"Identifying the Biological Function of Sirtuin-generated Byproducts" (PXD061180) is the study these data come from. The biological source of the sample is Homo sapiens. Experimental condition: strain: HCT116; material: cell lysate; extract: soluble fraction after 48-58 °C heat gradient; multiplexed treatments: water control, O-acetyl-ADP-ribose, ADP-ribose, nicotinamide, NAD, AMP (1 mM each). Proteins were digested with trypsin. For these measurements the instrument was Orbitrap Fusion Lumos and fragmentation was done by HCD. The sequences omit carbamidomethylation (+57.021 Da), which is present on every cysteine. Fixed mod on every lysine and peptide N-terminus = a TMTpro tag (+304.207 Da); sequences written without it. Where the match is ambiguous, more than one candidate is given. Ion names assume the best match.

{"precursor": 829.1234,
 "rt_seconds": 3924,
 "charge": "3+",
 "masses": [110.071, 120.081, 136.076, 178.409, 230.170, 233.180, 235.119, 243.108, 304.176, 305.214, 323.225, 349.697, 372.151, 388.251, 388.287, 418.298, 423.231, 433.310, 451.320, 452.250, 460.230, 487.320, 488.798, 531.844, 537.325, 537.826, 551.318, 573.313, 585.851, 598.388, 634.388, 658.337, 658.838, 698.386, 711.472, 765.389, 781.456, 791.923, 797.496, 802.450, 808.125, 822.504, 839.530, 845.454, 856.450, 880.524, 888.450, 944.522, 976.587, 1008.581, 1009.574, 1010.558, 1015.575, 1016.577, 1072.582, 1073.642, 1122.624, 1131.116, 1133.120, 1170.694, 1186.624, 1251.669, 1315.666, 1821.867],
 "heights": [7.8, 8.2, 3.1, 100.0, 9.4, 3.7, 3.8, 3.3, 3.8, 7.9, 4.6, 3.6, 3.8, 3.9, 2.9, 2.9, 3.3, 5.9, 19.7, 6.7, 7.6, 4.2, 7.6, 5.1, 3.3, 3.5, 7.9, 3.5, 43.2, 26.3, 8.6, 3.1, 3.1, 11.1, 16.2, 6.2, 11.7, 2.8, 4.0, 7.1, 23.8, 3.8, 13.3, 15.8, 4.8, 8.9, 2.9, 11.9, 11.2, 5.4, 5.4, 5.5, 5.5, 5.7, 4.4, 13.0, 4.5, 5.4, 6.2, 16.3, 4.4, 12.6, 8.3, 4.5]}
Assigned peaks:
451.320  y1+ +K
598.388  y2+ +F
711.472  y3+ +I
839.530  y4+ +Q
976.587  y5+ +H
488.798  y5++
1073.642  y6+ +P
537.325  y6++
1170.694  y7+ +P
585.851  y7++
452.250  b1+ +M(+15.99)
551.318  b2+ +V
698.386  b3+ +F
845.454  b4+ +F
944.522  b5+ +V
1072.582  b6+ +Q
1186.624  b7+ +N
1315.666  b8+ +E
433.310  y1-H2O+
822.504  y4-NH3+
487.320  b2-CH4SO+
634.388  b3-CH4SO+
781.456  b4-CH4SO+
880.524  b5-CH4SO+
1008.581  b6-CH4SO+
1122.624  b7-CH4SO+
1251.669  b8-CH4SO+
235.119  PH internal
243.108  QN internal
372.151  QNE internal
460.230  PPHQ internal
573.313  PPHQI internal
110.071  immonium H
120.081  immonium F
305.214  intact tag
537.826  y6++ isotope
Candidate: M(+15.99)VFFVQNEPPHQIFK
Estimated probability: 99%
Modifications: oxidation on M1
Calculated mass: 2484.3485 Da
Mass error: -0.0 ppm
Intensity explained: 59%
Bond coverage: 14 of 14
Protein match: Dyslexia-associated protein KIAA0319-like protein (KIAA0319L, Q8IZA0)
Location: 841-855